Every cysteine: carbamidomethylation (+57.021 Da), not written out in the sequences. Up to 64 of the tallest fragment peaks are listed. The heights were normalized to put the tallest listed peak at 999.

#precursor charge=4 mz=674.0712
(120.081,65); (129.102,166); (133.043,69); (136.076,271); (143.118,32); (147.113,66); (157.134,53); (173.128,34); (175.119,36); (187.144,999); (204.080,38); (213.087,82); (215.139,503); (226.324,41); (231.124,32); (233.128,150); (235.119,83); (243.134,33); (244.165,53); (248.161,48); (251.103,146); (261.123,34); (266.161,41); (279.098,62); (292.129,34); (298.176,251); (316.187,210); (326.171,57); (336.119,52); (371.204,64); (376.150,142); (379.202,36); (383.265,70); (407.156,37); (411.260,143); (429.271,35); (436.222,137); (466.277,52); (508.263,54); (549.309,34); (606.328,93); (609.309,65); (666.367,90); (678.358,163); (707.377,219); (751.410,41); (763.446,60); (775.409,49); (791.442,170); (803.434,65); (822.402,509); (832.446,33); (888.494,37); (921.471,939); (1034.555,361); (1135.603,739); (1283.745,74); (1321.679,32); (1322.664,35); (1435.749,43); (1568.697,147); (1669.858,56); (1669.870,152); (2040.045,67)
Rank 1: no peptide assigned

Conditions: Organism: Rattus norvegicus. The sample: strain: Brown Norway; material: visual cortex; treatment: orchiectomy. Cleavage enzyme: trypsin. Acquisition was done on Orbitrap Exploris 480.